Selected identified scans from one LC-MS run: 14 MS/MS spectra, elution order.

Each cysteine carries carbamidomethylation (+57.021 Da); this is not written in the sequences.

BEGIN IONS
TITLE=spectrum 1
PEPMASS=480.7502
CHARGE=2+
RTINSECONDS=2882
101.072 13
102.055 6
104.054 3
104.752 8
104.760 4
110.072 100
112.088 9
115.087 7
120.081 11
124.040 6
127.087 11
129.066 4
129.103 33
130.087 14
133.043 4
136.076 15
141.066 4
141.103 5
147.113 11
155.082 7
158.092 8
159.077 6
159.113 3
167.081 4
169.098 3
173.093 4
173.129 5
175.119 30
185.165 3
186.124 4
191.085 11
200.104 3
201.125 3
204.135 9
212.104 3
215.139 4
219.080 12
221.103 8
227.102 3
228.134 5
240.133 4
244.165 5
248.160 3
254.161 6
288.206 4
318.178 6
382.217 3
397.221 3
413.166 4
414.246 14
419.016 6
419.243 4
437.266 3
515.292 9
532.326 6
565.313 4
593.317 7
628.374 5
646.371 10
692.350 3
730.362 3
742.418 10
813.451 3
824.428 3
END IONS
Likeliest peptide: M(+15.99)ANLTPAAR 0.99
Interpreted peaks:
104.054  M immonium
112.088  R-NH3 immonium
155.082  b2-CH4SO
158.092  y1-NH3
175.119  y1
191.085  a2
219.080  b2
240.133  int. PAA
397.221  y4-NH3
414.246  y4
515.292  y5
628.374  y6
742.418  y7
813.451  y8

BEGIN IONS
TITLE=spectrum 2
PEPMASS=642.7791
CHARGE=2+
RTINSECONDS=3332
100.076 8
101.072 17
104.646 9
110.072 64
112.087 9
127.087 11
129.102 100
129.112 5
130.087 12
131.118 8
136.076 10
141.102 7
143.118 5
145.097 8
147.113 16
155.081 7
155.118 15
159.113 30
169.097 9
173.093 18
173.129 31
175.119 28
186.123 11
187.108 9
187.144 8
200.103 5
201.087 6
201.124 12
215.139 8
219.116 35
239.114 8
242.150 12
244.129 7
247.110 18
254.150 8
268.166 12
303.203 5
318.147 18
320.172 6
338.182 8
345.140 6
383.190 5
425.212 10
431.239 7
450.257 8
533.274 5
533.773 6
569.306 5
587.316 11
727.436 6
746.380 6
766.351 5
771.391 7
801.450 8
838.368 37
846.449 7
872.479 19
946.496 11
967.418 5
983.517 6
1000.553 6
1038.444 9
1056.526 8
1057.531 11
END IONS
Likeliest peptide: M(+15.99)VAEPGSGDYSR 0.90
Interpreted peaks:
112.087  R-NH3 immonium
129.112  R immonium
136.076  Y immonium
175.119  y1
219.116  a2
247.110  b2
254.150  b3-CH4SO
318.147  b3
383.190  b4-CH4SO
425.212  y3
838.368  y8
967.418  y9
1038.444  y10

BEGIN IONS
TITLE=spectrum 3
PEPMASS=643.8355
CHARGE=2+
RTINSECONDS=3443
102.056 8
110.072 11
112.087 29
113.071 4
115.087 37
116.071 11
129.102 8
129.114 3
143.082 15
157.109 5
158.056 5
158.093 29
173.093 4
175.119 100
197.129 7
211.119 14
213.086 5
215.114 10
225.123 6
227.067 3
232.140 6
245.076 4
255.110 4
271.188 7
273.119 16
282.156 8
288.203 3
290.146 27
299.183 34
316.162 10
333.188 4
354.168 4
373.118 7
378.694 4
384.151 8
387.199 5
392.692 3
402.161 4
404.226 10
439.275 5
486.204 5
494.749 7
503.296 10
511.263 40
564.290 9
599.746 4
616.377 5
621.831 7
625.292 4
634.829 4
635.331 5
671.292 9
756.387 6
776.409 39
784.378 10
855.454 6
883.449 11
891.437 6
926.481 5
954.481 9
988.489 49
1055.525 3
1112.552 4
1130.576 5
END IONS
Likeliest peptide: AARPDCIVATGR 0.99
Interpreted peaks:
112.087  R-NH3 immonium
115.087  a2
129.114  R immonium
143.082  b2
157.109  y1-H2O
158.093  y1-NH3
173.093  int. AT
175.119  y1
213.086  int. PD
215.114  y2-NH3
232.140  y2
271.188  a3
282.156  b3-NH3
299.183  b3
316.162  y3-NH3
333.188  y3
373.118  int. PDC
387.199  y4-NH3
392.692  b7++
404.226  y4
486.204  int. PDCI
494.749  y9++
503.296  y5
511.263  b5
564.290  y10-NH3++
616.377  y6
634.829  precursor-H2O++
635.331  precursor-H2O++ M+1
671.292  b6
756.387  a7
776.409  y7
784.378  b7
855.454  a8
883.449  b8
891.437  y8
954.481  b9
988.489  y9
1055.525  b10
1112.552  b11

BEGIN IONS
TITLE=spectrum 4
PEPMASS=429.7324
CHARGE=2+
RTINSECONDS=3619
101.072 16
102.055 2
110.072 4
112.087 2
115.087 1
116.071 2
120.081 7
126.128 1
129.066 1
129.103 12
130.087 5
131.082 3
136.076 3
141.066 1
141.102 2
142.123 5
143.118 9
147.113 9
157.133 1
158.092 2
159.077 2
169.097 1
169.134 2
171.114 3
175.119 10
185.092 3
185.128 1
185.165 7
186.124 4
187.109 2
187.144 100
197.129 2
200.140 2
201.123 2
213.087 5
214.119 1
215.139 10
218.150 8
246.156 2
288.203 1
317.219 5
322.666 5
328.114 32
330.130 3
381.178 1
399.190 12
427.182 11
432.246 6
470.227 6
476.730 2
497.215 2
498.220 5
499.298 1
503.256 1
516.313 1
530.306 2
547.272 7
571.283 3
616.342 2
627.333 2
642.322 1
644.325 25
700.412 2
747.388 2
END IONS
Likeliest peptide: TLPDDVAK 0.99
Interpreted peaks:
129.103  y1-H2O
130.087  y1-NH3
143.118  int. VA-CO
147.113  y1
171.114  int. VA
185.092  int. PD-CO
187.144  a2
197.129  b2-H2O
200.140  y2-H2O
201.123  y2-NH3
213.087  int. PD
215.139  b2
218.150  y2
317.219  y3
322.666  y6++
328.114  int. PDD
330.130  int. DDV
427.182  int. PDDV
432.246  y4
498.220  int. PDDVA
547.272  y5
644.325  y6

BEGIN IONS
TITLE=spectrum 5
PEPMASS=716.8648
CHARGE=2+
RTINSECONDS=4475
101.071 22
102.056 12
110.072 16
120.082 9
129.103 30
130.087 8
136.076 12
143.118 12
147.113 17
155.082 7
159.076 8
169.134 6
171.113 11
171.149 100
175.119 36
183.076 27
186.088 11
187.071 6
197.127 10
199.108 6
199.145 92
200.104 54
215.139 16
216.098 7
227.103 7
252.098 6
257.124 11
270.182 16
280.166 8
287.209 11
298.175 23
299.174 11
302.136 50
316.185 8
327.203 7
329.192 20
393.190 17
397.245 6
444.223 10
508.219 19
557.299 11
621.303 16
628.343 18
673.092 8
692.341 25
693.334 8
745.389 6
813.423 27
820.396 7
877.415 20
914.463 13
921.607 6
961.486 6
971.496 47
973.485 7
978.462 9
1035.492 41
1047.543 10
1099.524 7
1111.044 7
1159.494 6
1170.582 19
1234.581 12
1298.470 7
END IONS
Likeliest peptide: VVAQGTGQALDM(+15.99)AR 0.99
Interpreted peaks:
101.071  Q immonium
171.149  a2
175.119  y1
199.145  b2
216.098  int. GTG
257.124  int. AQG
270.182  b3
299.174  int. VAQ
329.192  y3-CH4SO
393.190  y3
444.223  y4-CH4SO
508.219  y4
621.303  y5
628.343  y6-CH4SO
692.341  y6
813.423  y8-CH4SO
820.396  y7
877.415  y8
914.463  y9-CH4SO
971.496  y10-CH4SO
978.462  y9
1035.492  y10
1170.582  y12-CH4SO
1234.581  y12

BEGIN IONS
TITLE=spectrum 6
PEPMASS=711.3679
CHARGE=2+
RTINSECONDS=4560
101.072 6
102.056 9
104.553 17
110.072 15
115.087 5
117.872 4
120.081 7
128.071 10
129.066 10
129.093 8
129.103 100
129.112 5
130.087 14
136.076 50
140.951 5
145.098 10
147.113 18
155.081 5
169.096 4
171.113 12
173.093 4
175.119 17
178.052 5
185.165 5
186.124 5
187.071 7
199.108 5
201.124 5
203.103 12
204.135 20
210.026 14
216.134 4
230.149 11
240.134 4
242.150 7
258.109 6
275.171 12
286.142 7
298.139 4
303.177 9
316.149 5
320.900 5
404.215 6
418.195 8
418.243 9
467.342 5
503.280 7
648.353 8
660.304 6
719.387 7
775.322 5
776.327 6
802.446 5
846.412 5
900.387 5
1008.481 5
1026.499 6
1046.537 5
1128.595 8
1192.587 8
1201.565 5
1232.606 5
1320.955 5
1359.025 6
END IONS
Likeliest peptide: TKGSVM(+15.99)DALVEAGK 0.99
Interpreted peaks:
102.056  E immonium
129.103  y1-H2O
130.087  y1-NH3
147.113  y1
186.124  y2-H2O
204.135  y2
230.149  b2
275.171  y3
404.215  y4
503.280  y5
1128.595  y12-CH4SO
1192.587  y12
1201.565  b12-NH3

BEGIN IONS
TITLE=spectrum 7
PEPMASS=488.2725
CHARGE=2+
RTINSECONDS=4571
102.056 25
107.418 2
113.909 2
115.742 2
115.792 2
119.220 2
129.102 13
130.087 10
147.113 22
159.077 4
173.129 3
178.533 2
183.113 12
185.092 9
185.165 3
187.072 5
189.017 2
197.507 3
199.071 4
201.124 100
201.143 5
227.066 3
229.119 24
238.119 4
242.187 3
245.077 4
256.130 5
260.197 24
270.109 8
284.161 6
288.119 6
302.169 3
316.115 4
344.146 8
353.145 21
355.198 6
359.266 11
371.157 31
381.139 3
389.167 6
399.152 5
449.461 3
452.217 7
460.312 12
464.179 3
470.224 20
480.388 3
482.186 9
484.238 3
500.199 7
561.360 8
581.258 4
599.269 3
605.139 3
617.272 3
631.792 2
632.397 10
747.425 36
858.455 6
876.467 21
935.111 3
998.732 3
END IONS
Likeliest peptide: VEDATTVLK 0.99
Interpreted peaks:
102.056  E immonium
129.102  y1-H2O
130.087  y1-NH3
147.113  y1
159.077  int. DA-CO
187.072  int. DA
201.124  a2
227.066  int. ED-H2O
229.119  b2
242.187  y2-H2O
245.077  int. ED
260.197  y2
270.109  int. DAT-H2O
284.161  int. TTV-H2O
288.119  int. DAT
302.169  int. TTV
316.115  int. EDA
344.146  b3
359.266  y3
389.167  int. DATT
460.312  y4
561.360  y5
599.269  b6-H2O
617.272  b6
632.397  y6
747.425  y7
858.455  y8-H2O
876.467  y8

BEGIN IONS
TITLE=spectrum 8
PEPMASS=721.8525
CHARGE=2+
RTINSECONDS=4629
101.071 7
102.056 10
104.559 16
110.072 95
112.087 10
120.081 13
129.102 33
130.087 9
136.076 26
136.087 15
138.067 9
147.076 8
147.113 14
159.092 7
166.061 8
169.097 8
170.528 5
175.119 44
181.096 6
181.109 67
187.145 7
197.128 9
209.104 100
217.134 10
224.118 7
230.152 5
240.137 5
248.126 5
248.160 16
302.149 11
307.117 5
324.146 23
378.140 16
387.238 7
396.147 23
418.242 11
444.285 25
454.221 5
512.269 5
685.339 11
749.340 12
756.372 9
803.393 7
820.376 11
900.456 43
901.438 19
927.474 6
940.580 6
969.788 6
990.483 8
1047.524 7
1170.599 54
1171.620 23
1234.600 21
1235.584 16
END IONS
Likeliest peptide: HAPFGLAGGGAGAM(+15.99)GR 0.90
Interpreted peaks:
110.072  H immonium
112.087  R-NH3 immonium
120.081  F immonium
175.119  y1
181.109  a2
209.104  b2
302.149  int. PFG
685.339  y9-CH4SO
749.340  y9
756.372  y10-CH4SO
820.376  y10
990.483  y12
1170.599  y14-CH4SO
1234.600  y14

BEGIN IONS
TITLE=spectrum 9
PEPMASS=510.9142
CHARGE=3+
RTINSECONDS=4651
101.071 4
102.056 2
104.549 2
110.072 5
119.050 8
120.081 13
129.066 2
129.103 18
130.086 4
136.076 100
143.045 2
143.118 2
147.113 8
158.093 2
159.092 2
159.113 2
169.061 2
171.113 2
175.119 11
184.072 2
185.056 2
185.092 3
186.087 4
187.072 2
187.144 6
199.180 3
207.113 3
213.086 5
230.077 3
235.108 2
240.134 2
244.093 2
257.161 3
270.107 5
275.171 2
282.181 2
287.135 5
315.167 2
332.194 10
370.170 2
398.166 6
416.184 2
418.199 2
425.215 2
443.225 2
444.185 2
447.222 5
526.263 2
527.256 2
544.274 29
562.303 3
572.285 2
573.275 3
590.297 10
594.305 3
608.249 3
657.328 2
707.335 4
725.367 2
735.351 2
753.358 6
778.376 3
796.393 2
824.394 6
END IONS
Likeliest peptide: KAGEGFYAYPDGQK 0.99
Interpreted peaks:
101.071  Q immonium
102.056  E immonium
120.081  b3-H2O++
129.066  int. AG
129.103  y1-H2O
130.086  y1-NH3
136.076  Y immonium
147.113  y1
158.093  int. GQ-CO
169.061  int. GE-H2O
185.092  b4-NH3++
186.087  int. GQ
187.072  int. GE
207.113  int. YA-CO
213.086  int. PD
235.108  int. YA
240.134  b3-NH3
244.093  int. GEG
257.161  b3
270.107  int. PDG
275.171  y2
287.135  b6-NH3++
315.167  y3-NH3
332.194  y3
398.166  int. PDGQ
425.215  b5-H2O
443.225  b5
447.222  y4
526.263  y5-H2O
544.274  y5
562.303  a6
572.285  b6-H2O
573.275  y10++
590.297  b6
707.335  y6
725.367  a7
735.351  b7-H2O
753.358  b7
778.376  y7
824.394  b8

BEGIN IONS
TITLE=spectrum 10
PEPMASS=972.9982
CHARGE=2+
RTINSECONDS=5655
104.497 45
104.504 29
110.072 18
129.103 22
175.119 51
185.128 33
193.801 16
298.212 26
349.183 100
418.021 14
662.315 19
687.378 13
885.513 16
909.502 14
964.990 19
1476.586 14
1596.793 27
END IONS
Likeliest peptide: IALLSHSNFGSRPTDSSR 0.90
Interpreted peaks:
110.072  H immonium
175.119  y1
185.128  b2
298.212  b3
349.183  y3
662.315  y6

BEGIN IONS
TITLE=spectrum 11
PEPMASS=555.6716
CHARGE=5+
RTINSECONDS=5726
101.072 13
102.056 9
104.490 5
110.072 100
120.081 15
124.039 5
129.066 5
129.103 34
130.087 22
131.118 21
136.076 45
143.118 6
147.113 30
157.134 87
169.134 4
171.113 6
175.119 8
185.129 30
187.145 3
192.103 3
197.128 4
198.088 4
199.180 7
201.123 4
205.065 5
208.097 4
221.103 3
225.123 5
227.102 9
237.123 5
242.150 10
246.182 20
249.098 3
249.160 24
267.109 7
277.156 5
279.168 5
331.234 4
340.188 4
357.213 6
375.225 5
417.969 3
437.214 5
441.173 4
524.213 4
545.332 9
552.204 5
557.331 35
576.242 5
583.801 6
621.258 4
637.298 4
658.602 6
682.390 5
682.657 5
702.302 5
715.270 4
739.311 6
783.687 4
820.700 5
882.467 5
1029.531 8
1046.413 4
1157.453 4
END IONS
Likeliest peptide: ALLQSSEHYEQANHHFAEHGIEVK 0.90
Interpreted peaks:
101.072  Q immonium
102.056  E immonium
110.072  H immonium
120.081  F immonium
129.103  y1-H2O
130.087  y1-NH3
136.076  Y immonium
143.118  int. GI-CO
147.113  y1
157.134  a2
171.113  int. GI
185.129  b2
242.150  int. LQ
246.182  y2
249.098  int. EH-H2O
267.109  int. EH
357.213  y3-H2O
375.225  y3
437.214  int. EHGI
441.173  int. SSEH
545.332  y5
583.801  y10++
682.390  y6
682.657  y17+++
783.687  y20+++
882.467  y8
1029.531  y9

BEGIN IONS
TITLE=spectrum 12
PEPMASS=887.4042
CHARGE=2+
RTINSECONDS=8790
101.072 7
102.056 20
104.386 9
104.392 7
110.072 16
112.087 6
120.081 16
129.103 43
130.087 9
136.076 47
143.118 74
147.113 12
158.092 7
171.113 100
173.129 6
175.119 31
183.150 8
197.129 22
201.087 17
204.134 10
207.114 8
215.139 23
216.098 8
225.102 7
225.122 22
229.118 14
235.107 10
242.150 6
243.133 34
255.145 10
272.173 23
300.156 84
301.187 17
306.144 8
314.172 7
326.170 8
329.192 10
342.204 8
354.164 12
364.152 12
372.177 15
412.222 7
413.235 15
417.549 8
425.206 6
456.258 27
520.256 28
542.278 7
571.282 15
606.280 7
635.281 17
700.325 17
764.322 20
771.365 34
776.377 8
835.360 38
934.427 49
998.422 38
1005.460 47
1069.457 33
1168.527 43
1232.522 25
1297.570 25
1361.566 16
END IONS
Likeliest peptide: AVELEYAYAEDTM(+15.99)PR 0.99
Interpreted peaks:
102.056  E immonium
112.087  R-NH3 immonium
136.076  Y immonium
143.118  a2
158.092  y1-NH3
171.113  b2
175.119  y1
201.087  int. AE
207.114  int. YA-CO
215.139  int. EL-CO
225.122  int. EL-H2O
229.118  int. VE
235.107  int. YA
243.133  int. EL
255.145  y2-NH3
272.173  y2
300.156  b3
306.144  int. AYA
342.204  int. VEL
354.164  int. ELE-H2O
364.152  int. EYA
372.177  int. ELE
413.235  b4
456.258  y4-CH4SO
520.256  y4
542.278  b5
571.282  y5-CH4SO
635.281  y5
700.325  y6-CH4SO
764.322  y6
771.365  y7-CH4SO
776.377  b7
835.360  y7
934.427  y8-CH4SO
998.422  y8
1005.460  y9-CH4SO
1069.457  y9
1168.527  y10-CH4SO
1232.522  y10
1297.570  y11-CH4SO
1361.566  y11

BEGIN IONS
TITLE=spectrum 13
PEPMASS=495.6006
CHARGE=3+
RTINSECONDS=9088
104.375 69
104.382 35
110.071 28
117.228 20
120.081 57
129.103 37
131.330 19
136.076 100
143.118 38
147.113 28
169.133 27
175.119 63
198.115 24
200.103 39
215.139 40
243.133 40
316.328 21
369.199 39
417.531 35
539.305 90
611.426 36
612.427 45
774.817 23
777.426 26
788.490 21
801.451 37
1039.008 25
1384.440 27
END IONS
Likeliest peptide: AQELLEYVGIGHR 0.90
Interpreted peaks:
110.071  H immonium
136.076  Y immonium
175.119  y1
200.103  b2
369.199  y3
539.305  y5

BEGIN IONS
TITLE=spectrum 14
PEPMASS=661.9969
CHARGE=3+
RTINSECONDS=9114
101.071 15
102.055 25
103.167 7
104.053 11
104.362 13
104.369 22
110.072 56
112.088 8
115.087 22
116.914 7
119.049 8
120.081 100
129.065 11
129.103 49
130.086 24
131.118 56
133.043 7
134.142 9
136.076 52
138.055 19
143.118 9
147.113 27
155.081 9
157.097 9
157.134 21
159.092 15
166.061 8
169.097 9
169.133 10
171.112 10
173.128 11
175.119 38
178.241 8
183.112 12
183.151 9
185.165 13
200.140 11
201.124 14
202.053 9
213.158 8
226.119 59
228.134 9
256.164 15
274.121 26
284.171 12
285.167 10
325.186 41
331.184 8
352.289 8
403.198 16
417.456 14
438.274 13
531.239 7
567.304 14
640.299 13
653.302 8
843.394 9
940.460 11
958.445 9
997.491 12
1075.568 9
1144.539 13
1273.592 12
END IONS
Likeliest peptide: ICPQVIEFGPCNATIHK 0.90
Interpreted peaks:
101.071  Q immonium
102.055  E immonium
110.072  H immonium
120.081  F immonium
129.103  y1-H2O
130.086  y1-NH3
133.043  C(cam) immonium
147.113  y1
274.121  b2
284.171  y2
325.186  int. PQV
940.460  y8
997.491  y9
1144.539  y10
1273.592  y11

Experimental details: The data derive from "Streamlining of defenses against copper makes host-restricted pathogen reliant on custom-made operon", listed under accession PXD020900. Sample from Bordetella bronchiseptica. French press lysis; ultracentrifugation into soluble and insoluble fractions; short SDS-PAGE stacking, one gel slice per sample, in-gel trypsin digestion; nanoLC C18 500 mm, 170 min gradient; Q Exactive HCD top-15 DDA. Recorded for this sample: material: cells; medium: Stainer-Scholte medium. Peptides were produced with trypsin as the protease. Spectrometer: Q Exactive.